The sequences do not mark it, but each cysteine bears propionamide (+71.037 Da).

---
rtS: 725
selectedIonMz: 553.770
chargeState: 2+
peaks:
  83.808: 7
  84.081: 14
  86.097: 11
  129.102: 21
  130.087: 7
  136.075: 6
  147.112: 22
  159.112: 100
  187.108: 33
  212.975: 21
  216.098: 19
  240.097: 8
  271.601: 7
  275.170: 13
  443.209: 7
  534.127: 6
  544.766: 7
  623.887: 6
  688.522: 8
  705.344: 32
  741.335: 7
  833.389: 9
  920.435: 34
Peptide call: SVSQTEAEGAK (high)
PTMs: none
Molecular formula: C44H75N13O20
Calculated monoisotopic mass: 1105.5251 Da
Cleavages seen: 5 of 10
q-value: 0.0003
Neutral mass: 1105.525 Da
Residues whose order the peaks leave open: S1-V2, T5-E8, G9-A10
Fragment assignments: 147.112 (y1); 275.170 (y3); 705.344 (y7); 833.389 (y8); 920.435 (y9); 187.108 (b2); 129.102 (y1-H2O); 130.087 (y1-NH3); 159.112 (a2); 544.766 (precursor-H2O++); 216.098 (internal SQ); 84.081 (imm K-NH3)

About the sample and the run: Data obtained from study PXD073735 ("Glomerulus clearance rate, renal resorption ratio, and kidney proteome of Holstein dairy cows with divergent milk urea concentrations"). Biological source: Bos taurus. The digest was prepared with trypsin. The data come from Q Exactive HF.